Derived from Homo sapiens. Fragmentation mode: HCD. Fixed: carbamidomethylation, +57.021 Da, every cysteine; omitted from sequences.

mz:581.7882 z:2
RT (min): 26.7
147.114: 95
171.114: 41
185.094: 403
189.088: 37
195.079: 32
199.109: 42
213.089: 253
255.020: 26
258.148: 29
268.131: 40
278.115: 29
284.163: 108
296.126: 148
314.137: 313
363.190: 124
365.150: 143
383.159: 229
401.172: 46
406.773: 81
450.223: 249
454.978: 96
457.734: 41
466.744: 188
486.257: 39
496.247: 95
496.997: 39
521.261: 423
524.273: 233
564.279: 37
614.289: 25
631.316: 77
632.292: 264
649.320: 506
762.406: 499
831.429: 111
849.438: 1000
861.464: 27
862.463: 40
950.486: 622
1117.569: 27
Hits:
  DPTSLQASSEK, near certain, 99%
Modified residues: none
Monoisotopic mass: 1161.5513 Da
Error: +9.0 ppm
Matched intensity: 87%
Cleavages seen: 9 of 10
Source protein: Myocyte-specific enhancer factor 2B (MEF2B, Q02080)
Position in protein: 352-362
Species: Homo sapiens
Precursor neutral mass: 1161.562 Da
Residues whose order the peaks leave open: S9-E10
Identified fragments: 849.438 y8 | 950.486 y9 | 649.320 y6 | 762.406 y7 | 521.261 y5 | 185.094 a2 | 314.137 b3 | 632.292 y6-NH3 | 213.089 b2 | 450.223 y4 | 524.273 y10++ | 383.159 b4-H2O | 466.744 y9-H2O++ | 296.126 b3-H2O | 363.190 y3 | 831.429 y8-H2O | 147.114 y1 | 496.247 b5-H2O | 401.172 b4 | 199.109 internal PT | 171.114 internal PT-CO | 189.088 internal TS | 195.079 b2-H2O | 258.148 y2-H2O